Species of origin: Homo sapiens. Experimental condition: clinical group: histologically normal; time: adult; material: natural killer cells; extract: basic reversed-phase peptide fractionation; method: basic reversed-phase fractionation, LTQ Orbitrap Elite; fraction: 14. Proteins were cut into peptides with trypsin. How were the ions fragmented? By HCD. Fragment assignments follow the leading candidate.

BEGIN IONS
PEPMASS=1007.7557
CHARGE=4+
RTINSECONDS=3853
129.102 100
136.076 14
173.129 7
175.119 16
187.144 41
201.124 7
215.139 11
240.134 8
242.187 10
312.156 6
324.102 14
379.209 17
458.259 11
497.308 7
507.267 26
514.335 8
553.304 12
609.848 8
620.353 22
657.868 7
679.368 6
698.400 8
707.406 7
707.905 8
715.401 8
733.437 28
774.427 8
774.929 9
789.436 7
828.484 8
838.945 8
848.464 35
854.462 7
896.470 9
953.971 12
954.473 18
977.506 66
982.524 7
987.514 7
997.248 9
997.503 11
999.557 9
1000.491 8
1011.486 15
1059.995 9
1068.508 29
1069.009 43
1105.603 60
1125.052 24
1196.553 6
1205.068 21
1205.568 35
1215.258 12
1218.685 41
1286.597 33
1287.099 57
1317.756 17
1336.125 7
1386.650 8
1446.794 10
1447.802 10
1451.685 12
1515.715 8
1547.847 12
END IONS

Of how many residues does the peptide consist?
Peptide length = 33 residues.

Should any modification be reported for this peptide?
Yes. The peptide carries the following: carbamylation on the N-terminus and carbamidomethylation on C14.

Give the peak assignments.
175.119: y1
379.209: y3
507.267: y4
620.353: y5
733.437: y6
848.464: y7
977.506: y8
1105.603: y9
553.304: y9++
1218.685: y10
609.848: y10++
1317.756: y11
1446.794: y12
1547.847: y13
774.427: y13++
838.945: y14++
953.971: y16++
1011.486: y17++
1068.508: y18++
1125.052: y19++
1205.068: y20++
1286.597: y21++
1336.125: y22++
1386.650: y23++
514.335: b4
999.557: b8
679.368: b11++
1059.995: y18-NH3++
1196.553: y20-NH3++
240.134: b2-H2O
497.308: b4-NH3
854.462: b7-NH3
982.524: b8-NH3
173.129: int(TV-CO)
201.124: int(TV)
242.187: int(LK)
324.102: int(YC[Carbamidomethyl])
458.259: int(KETV)
136.076: Y immonium
774.929: y13++ isotope
954.473: y16++ isotope
1069.009: y18++ isotope
1205.568: y20++ isotope
1287.099: y21++ isotope
1447.802: y12 isotope

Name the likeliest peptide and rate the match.
[Carbamyl]-TLKKEDIQKETVYC[Carbamidomethyl]LNDDDETEVLKEDIIQGFR
Assignment confidence: 99%

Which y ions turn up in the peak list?
y1, y3, y4, y5, y6, y7, y8, y9, y10, y11, y12, y13, y14, y16, y17, y18, y19, y20, y21, y22 and y23.

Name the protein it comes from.
X-ray repair cross-complementing protein 5 (XRCC5, P13010), residues 283 to 315.